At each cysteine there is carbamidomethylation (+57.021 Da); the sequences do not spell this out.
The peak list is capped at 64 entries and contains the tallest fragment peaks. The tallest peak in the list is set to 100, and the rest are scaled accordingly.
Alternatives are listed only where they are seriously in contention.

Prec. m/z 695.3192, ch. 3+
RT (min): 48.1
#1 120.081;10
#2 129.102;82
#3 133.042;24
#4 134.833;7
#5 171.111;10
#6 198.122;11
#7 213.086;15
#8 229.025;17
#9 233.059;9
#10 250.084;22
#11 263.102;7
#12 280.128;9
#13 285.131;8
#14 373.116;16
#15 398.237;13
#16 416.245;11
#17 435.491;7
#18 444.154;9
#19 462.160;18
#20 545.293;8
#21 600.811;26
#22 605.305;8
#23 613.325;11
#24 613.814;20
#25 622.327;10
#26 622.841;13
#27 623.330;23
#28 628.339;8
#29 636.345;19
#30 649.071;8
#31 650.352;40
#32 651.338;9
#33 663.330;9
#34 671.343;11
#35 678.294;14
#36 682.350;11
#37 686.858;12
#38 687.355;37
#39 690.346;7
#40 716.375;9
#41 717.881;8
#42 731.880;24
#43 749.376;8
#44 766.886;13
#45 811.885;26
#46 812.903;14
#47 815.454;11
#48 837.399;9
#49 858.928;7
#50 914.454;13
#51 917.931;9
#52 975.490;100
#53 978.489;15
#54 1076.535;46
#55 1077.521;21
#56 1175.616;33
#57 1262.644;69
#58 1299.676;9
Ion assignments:
  250.084 y2
  462.160 y4
  815.454 b6
  600.811 b9^2+
  1299.676 b10
  650.352 b10^2+
  731.880 b11^2+
  811.885 b12^2+
  917.931 b14^2+
  444.154 y4-H2O
  120.081 immonium F
  133.042 immonium C(cam)
Possible sequences:
1. KRFVFHQEQVYCPDCA [fairly confident]
Elemental formula: C92H134N26O26S2
Mass error: -2.2 ppm
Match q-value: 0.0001
Precursor neutral mass: 2082.936 Da
Stretches of unproven order: K1-H6, Q7-Q9, P13-D14, C15-A16

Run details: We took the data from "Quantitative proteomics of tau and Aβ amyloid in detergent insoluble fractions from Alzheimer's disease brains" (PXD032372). The biological source of the sample is Homo sapiens. Digest: Lys-N. These are HCD spectra acquired on Orbitrap Eclipse.